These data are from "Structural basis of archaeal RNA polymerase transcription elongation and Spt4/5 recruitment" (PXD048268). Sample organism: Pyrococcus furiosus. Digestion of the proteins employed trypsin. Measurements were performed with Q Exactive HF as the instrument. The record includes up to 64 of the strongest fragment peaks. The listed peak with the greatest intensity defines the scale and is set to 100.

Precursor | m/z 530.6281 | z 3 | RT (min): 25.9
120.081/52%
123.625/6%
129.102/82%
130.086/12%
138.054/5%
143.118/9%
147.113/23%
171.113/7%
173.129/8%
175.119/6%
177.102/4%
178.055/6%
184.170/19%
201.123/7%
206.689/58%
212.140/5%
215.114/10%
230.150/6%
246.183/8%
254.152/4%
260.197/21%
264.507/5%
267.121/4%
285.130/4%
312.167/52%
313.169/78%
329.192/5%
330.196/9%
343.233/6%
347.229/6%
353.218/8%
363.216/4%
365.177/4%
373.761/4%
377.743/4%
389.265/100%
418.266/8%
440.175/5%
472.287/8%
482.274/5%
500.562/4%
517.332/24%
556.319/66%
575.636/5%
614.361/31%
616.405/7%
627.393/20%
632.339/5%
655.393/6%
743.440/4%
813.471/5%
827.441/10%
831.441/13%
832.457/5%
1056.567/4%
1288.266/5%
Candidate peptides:
1. RLASAGVGDM(ox)VVATVK [confident]
PTMs: oxidation on M10 | Molecular formula: C67H120N20O22S | Calculated mass: 1588.8607 Da | Precursor mass error: +1.1 ppm | Explained intensity: 33% | Bonds covered: 9 of 15 | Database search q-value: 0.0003 | Taxon: Pyrococcus furiosus | Observed mass: 1588.862 Da
Assigned peaks:
* 129.102 = y1-H2O
* 556.319 = b6
* 517.332 = y5
* 147.113 = y1
* 627.393 = a7
* 130.086 = y1-NH3
* 827.441 = b9
* 330.196 = y3-NH3
* 418.266 = y4
* 246.183 = y2
* 616.405 = y6
* 201.123 = y4-NH3^2+
* 347.229 = y3
* 655.393 = b7
* 482.274 = b5-NH3